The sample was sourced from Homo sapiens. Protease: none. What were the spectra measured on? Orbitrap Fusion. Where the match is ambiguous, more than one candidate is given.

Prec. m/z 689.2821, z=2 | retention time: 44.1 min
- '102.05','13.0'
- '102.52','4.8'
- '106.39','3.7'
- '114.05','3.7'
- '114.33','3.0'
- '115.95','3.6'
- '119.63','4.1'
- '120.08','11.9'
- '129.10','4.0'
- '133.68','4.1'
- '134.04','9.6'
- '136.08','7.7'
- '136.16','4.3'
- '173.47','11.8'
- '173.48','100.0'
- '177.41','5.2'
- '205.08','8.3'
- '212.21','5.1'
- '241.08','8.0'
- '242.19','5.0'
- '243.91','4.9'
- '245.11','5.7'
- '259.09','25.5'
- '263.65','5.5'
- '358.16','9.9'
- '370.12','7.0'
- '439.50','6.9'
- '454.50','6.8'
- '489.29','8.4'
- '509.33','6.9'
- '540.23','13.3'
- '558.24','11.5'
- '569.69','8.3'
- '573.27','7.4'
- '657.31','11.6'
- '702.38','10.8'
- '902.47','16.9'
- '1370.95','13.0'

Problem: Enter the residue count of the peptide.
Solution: A total of 12 residues.

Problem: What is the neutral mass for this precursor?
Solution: 1376.550 Da = 2 × (m/z − 1.00728).

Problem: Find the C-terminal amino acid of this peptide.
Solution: Aspartate (D).

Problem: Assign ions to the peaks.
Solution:
mz,ion
134.04,y1
205.08,y2
259.09,b2
358.16,b3
558.24,b5
657.31,b6
241.08,b2-H2O
540.23,b5-H2O
102.05,a1

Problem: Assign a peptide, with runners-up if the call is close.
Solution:
- EEVAEVEEEEAD [high, 99%]